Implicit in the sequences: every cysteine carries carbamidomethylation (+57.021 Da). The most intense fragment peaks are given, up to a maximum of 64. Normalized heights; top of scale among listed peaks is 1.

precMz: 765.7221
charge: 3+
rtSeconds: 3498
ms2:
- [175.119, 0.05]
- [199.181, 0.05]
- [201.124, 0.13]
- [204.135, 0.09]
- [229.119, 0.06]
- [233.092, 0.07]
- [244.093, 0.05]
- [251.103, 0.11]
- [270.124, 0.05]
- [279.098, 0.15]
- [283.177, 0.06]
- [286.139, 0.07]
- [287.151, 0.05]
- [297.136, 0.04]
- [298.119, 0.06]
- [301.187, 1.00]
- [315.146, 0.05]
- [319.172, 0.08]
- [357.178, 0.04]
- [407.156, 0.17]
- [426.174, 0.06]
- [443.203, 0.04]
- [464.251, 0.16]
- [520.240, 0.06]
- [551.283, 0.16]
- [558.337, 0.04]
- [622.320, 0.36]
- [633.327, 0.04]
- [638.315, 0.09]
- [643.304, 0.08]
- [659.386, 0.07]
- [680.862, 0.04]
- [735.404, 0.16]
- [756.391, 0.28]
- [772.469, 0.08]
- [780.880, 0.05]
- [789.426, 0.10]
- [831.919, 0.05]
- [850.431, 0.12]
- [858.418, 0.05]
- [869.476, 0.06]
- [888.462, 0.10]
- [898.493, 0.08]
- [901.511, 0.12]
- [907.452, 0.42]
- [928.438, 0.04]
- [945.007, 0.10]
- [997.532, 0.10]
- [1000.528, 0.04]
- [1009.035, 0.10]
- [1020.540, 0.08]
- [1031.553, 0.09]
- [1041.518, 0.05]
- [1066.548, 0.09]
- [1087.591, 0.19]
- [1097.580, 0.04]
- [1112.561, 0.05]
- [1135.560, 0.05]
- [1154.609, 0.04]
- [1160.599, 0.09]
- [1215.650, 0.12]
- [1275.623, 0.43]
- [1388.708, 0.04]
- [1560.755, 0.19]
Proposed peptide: YN(deam)QLLRIEEDLGDIASYPGK
Reliability: high, 99%
Molecular formula: C102H159N25O35
Theoretical neutral mass: 2294.1430 Da
Matched intensity: 70%
Backbone bonds with an ion: 17 of 19
Organism: Cupriavidus necator
Neutral mass: 2294.144 Da
Order not shown by the fragments: I7-E8, G19-K20
Fragment matches: {"201.124": "internal DL-28", "204.135": "y2", "229.119": "internal DL", "244.093": "internal N(deam)Q", "251.103": "a2", "279.098": "b2", "283.177": "y3-18", "286.139": "internal DLG", "301.187": "y3", "357.178": "internal N(deam)QL", "407.156": "b3", "464.251": "y4", "520.240": "b4", "551.283": "y5", "622.320": "y6", "633.327": "b5", "638.315": "b10(2+)", "735.404": "y7", "780.880": "b13(2+)", "789.426": "b6", "831.919": "y15(2+)", "850.431": "y8", "888.462": "y16(2+)", "907.452": "y9", "945.007": "y17(2+)", "1000.528": "y18-17(2+)", "1009.035": "y18(2+)", "1020.540": "y10", "1031.553": "b8", "1066.548": "y19(2+)", "1135.560": "y11", "1160.599": "b9", "1275.623": "b10", "1388.708": "b11", "1560.755": "b13"}

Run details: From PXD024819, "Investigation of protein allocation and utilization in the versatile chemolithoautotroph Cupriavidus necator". Sample: Cupriavidus necator H16. Experimental condition: strain: H16 (DSM 428); genome: GCA_000009285.2; material: whole cells; setting: chemostat steady state; medium: minimal medium, ammonium limitation (fructose carbon source); dilution rate: 0.25 per hour. Proteolytic enzyme: trypsin. Instrument: Q Exactive HF, HCD.